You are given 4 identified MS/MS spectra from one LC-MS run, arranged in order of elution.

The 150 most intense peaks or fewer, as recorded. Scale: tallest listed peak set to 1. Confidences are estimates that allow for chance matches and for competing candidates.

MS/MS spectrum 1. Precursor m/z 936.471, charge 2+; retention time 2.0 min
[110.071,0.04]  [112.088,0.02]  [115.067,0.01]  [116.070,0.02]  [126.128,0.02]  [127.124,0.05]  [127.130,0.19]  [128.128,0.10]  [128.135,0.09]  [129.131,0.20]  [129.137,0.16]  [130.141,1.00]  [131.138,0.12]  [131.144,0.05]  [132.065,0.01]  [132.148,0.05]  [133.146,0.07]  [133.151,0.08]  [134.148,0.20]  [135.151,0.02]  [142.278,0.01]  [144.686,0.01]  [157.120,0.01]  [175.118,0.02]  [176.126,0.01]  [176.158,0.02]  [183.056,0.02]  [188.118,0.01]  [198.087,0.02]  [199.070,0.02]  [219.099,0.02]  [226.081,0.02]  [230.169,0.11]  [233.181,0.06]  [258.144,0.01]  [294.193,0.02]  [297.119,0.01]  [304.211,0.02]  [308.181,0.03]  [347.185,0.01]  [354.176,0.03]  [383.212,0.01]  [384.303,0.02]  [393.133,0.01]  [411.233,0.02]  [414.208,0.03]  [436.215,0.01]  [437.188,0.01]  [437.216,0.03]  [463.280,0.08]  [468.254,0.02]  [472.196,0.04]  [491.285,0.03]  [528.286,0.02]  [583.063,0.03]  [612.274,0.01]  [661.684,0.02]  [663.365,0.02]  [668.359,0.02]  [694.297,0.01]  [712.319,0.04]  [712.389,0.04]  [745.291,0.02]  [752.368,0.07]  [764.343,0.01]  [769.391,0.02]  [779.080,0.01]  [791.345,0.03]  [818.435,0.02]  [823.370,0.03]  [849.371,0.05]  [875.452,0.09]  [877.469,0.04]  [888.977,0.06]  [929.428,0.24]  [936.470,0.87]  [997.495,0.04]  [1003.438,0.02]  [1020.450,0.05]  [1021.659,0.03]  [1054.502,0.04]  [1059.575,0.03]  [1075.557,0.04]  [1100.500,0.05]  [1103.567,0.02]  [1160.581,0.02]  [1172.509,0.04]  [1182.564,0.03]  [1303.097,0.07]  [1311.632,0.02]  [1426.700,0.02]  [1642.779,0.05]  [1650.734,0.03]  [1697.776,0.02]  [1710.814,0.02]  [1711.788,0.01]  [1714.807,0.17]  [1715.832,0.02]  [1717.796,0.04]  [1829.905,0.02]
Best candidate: [TMTpro]-GEAGAQGPMGPSGPAGAR
Reliability: probable, 90%
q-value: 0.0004
Observed mass: 1870.927 Da
Peak identities: 112.088 = imm(R-NH3) | 126.128 = reporter ion | 127.124 = reporter ion | 127.130 = reporter ion | 128.128 = reporter ion | 128.135 = reporter ion | 129.131 = reporter ion | 129.137 = reporter ion | 130.141 = reporter ion | 131.138 = reporter ion | 131.144 = reporter ion | 132.148 = reporter ion | 133.146 = reporter ion | 133.151 = reporter ion | 134.148 = reporter ion | 135.151 = reporter ion | 175.118 = y1 | 463.280 = a2 | 491.285 = b2 | 528.286 = y6 | 752.368 = y9-NH3 | 769.391 = y9 | 818.435 = b6 | 875.452 = b7 | 936.470 = p^2 | 997.495 = y11 | 1054.502 = y12 | 1075.557 = a9 | 1103.567 = b9 | 1160.581 = b10 | 1182.564 = y13

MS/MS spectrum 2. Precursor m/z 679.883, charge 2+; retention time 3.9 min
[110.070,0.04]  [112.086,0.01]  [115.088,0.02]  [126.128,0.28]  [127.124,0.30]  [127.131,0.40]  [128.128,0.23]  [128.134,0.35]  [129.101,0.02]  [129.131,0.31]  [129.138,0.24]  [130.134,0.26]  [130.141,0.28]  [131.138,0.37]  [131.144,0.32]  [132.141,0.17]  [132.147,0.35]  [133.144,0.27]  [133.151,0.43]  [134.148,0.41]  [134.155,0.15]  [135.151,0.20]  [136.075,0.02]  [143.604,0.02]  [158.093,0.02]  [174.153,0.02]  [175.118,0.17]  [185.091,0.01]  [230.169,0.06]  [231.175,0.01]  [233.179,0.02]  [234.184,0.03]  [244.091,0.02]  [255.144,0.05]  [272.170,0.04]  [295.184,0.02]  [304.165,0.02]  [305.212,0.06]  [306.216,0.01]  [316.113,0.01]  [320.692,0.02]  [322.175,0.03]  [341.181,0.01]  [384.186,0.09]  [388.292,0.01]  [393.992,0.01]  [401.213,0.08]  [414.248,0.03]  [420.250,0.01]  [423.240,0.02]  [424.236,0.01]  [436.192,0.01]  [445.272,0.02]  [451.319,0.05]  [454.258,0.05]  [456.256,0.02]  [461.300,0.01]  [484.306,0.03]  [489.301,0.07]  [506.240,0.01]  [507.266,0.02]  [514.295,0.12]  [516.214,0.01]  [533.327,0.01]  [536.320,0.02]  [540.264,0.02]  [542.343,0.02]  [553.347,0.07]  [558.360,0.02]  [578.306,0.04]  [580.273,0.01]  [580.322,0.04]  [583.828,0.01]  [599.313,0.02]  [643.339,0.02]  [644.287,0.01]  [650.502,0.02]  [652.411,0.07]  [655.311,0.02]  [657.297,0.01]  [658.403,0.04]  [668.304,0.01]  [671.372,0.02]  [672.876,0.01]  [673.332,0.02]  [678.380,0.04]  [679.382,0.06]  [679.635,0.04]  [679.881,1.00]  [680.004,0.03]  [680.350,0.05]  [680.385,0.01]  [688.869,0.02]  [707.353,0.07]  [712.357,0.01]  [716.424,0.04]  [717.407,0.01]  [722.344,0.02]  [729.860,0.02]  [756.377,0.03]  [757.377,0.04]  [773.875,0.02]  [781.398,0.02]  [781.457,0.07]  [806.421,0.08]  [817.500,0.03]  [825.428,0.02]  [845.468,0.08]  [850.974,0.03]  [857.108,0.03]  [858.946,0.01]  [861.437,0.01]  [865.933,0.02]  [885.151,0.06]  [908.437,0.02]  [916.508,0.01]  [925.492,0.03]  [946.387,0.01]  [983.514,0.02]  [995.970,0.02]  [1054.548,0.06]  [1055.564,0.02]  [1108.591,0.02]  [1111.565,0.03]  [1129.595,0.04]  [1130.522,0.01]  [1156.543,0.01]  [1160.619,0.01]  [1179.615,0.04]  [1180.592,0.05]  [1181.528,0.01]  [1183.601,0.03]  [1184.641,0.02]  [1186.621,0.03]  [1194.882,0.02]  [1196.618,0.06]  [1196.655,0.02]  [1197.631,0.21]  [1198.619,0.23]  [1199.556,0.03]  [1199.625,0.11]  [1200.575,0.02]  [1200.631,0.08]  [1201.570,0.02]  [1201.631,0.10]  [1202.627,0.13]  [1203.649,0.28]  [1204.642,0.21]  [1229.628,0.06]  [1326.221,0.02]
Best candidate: [TMTpro]-ASDEVPLAPR
Reliability: secure, 99%
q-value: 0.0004
Observed mass: 1357.751 Da
Peak identities: 112.086 = imm(R-NH3) | 126.128 = reporter ion | 127.124 = reporter ion | 127.131 = reporter ion | 128.128 = reporter ion | 128.134 = reporter ion | 129.131 = reporter ion | 129.138 = reporter ion | 130.134 = reporter ion | 130.141 = reporter ion | 131.138 = reporter ion | 131.144 = reporter ion | 132.141 = reporter ion | 132.147 = reporter ion | 133.144 = reporter ion | 133.151 = reporter ion | 134.148 = reporter ion | 134.155 = reporter ion | 135.151 = reporter ion | 158.093 = y1-NH3 | 175.118 = y1 | 255.144 = y2-NH3 | 272.170 = y2 | 305.212 = intact tag | 306.216 = intact tag iso1 | 445.272 = b2-H2O | 536.320 = y5-NH3 | 553.347 = y5 | 578.306 = b3 | 652.411 = y6 | 671.372 = p-NH3^2 | 679.881 = p^2 | 680.385 = p^2 iso1 | 707.353 = b4 | 781.457 = y7 | 806.421 = b5 | 983.514 = y9 | 1184.641 = b9

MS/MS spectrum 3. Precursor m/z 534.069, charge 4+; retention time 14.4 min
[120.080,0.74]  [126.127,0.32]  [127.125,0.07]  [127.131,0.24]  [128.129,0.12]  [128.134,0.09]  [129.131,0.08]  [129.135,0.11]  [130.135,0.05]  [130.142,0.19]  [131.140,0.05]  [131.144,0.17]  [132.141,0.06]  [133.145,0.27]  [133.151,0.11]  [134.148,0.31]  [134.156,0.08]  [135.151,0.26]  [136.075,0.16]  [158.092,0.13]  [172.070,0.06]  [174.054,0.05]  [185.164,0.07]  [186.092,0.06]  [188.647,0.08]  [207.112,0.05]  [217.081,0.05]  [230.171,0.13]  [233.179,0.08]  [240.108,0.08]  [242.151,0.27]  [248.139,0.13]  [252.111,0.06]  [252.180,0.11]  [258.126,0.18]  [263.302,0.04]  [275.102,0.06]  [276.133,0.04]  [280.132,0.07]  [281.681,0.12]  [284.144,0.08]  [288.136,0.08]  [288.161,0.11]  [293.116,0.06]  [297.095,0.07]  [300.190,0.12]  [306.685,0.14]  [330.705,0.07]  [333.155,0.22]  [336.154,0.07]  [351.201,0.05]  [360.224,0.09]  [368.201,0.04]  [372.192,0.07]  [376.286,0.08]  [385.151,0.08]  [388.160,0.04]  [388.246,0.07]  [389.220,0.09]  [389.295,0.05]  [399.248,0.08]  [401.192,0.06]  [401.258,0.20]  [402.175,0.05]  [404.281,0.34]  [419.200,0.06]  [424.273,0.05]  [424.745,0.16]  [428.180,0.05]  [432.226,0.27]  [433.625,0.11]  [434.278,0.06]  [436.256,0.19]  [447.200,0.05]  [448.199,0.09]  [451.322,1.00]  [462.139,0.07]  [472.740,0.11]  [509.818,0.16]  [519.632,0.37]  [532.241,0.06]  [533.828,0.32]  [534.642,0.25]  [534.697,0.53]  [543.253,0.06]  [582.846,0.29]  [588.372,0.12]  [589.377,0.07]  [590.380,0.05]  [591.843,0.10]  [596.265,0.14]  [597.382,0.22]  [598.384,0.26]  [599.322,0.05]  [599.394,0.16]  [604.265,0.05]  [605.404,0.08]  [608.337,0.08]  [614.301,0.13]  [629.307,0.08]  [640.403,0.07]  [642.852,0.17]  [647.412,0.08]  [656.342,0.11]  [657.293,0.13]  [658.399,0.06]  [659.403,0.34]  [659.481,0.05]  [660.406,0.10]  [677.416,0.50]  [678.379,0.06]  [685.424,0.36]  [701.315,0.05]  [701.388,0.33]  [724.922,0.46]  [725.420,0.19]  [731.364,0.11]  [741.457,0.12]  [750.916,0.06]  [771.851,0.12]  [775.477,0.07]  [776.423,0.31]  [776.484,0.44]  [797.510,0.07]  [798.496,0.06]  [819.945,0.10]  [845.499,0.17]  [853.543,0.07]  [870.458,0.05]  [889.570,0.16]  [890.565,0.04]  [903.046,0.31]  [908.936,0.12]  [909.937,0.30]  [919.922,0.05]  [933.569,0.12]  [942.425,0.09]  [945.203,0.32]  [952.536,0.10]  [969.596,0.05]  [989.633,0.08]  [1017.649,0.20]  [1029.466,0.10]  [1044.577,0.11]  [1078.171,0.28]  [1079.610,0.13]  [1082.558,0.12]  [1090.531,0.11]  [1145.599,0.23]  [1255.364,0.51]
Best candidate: [TMTpro]-VVSSVLQFGNISFK[TMTpro]
Reliability: secure, 99%
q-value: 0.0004
Observed mass: 2132.247 Da
Peak identities: 120.080 = imm(F) | 126.127 = reporter ion | 127.125 = reporter ion | 127.131 = reporter ion | 128.129 = reporter ion | 128.134 = reporter ion | 129.131 = reporter ion | 129.135 = reporter ion | 130.135 = reporter ion | 130.142 = reporter ion | 131.140 = reporter ion | 131.144 = reporter ion | 132.141 = reporter ion | 133.145 = reporter ion | 133.151 = reporter ion | 134.148 = reporter ion | 134.156 = reporter ion | 135.151 = reporter ion | 300.190 = internal SVL | 333.155 = internal QFG | 376.286 = a1 | 389.220 = internal LQF | 404.281 = b1 | 432.226 = internal FGNI | 447.200 = internal QFGN | 451.322 = y1 | 598.384 = y2 | 659.403 = b4-H2O | 660.406 = b4-H2O iso1 | 677.416 = b4 | 685.424 = y3 | 776.484 = b5 | 798.496 = y4 | 889.570 = b6 | 890.565 = b6 iso1 | 952.536 = y6-NH3

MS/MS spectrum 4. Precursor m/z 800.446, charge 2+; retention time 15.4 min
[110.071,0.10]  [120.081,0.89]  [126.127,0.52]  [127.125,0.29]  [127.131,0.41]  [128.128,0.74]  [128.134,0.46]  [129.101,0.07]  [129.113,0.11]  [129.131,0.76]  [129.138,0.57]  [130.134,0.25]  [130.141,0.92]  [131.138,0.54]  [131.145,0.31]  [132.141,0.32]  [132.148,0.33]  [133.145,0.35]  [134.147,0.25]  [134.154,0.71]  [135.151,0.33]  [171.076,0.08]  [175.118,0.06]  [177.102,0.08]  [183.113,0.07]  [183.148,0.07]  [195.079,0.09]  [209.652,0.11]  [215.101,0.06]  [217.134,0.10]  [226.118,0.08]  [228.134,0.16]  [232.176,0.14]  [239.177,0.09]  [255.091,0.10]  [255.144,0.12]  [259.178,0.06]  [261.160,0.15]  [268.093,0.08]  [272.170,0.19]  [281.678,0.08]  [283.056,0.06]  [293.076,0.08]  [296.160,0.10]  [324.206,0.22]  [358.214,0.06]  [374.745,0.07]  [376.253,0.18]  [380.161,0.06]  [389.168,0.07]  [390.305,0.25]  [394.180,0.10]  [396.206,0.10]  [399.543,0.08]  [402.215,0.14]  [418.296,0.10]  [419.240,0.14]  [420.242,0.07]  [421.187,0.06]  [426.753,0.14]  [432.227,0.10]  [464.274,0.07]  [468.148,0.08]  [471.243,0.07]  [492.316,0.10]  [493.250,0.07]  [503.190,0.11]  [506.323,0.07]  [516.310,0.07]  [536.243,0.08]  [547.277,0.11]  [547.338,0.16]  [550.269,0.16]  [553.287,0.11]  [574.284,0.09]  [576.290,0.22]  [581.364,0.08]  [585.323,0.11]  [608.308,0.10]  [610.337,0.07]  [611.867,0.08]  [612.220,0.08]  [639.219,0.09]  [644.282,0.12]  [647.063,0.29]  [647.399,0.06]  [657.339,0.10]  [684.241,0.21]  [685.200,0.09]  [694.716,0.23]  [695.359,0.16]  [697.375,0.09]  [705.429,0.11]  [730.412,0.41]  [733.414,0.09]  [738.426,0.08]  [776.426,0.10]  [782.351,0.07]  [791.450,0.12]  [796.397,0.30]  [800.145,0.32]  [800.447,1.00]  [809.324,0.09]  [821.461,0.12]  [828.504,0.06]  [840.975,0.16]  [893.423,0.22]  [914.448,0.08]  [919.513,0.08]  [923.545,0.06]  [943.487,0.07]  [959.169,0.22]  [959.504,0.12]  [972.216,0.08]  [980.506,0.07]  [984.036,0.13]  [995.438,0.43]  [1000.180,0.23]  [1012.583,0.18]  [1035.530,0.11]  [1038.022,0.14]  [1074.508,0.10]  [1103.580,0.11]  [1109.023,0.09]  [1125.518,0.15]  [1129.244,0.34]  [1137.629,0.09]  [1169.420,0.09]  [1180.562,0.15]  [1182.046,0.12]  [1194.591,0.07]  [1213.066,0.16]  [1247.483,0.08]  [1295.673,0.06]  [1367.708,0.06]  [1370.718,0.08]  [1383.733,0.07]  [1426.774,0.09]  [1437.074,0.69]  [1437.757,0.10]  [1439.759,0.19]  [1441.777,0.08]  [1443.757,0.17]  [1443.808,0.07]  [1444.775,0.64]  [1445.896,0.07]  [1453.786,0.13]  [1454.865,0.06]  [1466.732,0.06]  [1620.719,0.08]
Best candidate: [TMTpro]-LEWFSTLFPR
Reliability: probable, 95%
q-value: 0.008
Observed mass: 1598.877 Da
Peak identities: 120.081 = imm(F) | 126.127 = reporter ion | 127.125 = reporter ion | 127.131 = reporter ion | 128.128 = reporter ion | 128.134 = reporter ion | 129.113 = imm(R) | 129.131 = reporter ion | 129.138 = reporter ion | 130.134 = reporter ion | 130.141 = reporter ion | 131.138 = reporter ion | 131.145 = reporter ion | 132.141 = reporter ion | 132.148 = reporter ion | 133.145 = reporter ion | 134.147 = reporter ion | 134.154 = reporter ion | 135.151 = reporter ion | 175.118 = y1 | 255.144 = y2-NH3 | 272.170 = y2 | 390.305 = a1 | 402.215 = y3-NH3 | 418.296 = b1 | 419.240 = y3 | 420.242 = y3 iso1 | 547.338 = b2 | 733.414 = b3 | 800.447 = p^2 | 1035.530 = y8-H2O

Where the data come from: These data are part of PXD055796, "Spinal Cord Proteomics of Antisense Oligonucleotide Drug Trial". The origin of the sample is Homo sapiens. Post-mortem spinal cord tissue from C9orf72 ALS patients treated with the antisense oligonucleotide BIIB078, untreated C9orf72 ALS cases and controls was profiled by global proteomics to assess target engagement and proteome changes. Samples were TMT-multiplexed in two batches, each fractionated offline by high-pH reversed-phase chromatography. The sample: run type: fraction series; material: spinal cord tissue; extract: high-pH reversed-phase peptide fraction; fraction: 54. Proteolytic enzyme: trypsin. Instrument: Orbitrap Astral, HCD.